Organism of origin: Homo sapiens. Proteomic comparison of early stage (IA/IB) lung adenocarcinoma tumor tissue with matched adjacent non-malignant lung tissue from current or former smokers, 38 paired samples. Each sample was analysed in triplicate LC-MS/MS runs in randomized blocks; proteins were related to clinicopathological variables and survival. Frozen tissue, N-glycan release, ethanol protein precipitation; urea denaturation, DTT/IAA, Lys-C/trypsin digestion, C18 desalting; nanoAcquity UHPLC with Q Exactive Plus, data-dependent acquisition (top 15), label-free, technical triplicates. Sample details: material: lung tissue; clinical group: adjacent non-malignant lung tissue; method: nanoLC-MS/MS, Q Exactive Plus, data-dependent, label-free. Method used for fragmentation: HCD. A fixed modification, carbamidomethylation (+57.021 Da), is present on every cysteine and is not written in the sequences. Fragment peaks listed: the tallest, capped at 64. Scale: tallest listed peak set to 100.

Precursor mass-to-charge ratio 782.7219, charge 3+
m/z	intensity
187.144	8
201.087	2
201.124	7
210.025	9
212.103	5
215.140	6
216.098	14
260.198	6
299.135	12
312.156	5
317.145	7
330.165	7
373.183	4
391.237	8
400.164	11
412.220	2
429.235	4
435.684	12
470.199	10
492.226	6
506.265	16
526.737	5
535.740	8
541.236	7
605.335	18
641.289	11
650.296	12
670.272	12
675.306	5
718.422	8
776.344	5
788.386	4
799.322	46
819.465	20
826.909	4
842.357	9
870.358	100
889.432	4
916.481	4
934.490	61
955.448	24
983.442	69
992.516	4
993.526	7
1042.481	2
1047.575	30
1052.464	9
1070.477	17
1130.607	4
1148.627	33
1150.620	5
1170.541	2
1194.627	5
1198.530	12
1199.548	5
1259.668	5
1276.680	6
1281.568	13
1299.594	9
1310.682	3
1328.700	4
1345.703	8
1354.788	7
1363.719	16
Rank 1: [Gln->pyro-Glu]-QSRDAEEAISQTIDTIVDMIK - high, 99%
PTMs: cyclisation to pyroglutamate on the N-terminus
Error: +0.8 ppm
Share of listed intensity explained: 89%
Cleavages seen: 16 of 20
Protein match: Collagen alpha-1(VI) chain (COL6A1, P12109)
Residues: 220-240
Protein's organism: Homo sapiens
Annotated peaks:
y2 +IK	260.198
y3 +M	391.237
y4 +D	506.265
y5 +V	605.335
y6 +I	718.422
y7 +T	819.465
y8 +D	934.490
y9 +I	1047.575
y10 +T	1148.627
y11 +Q	1276.680
y12 +S	1363.719
b4	470.199
b5 +A	541.236
b6 +E	670.272
b7 +E	799.322
b7++	400.164
b8 +A	870.358
b8++	435.684
b9 +I	983.442
b9++	492.226
b10 +S	1070.477
b10++	535.740
b11 +Q	1198.530
b12 +T	1299.594
b12++	650.296
y8-H2O	916.481
y10-H2O	1130.607
y11-NH3	1259.668
y12-H2O	1345.703
b10-H2O	1052.464
b10-H2O++	526.737
b12-H2O	1281.568
b12-H2O++	641.289
a9	955.448
a10	1042.481
a11	1170.541
internal TI-CO	187.144
internal AE	201.087
internal IS	201.124
internal TI	215.140
internal SQ	216.098
internal SQT-H2O	299.135
internal TID-H2O	312.156
internal SQT	317.145
internal TID	330.165
internal DTIV	429.235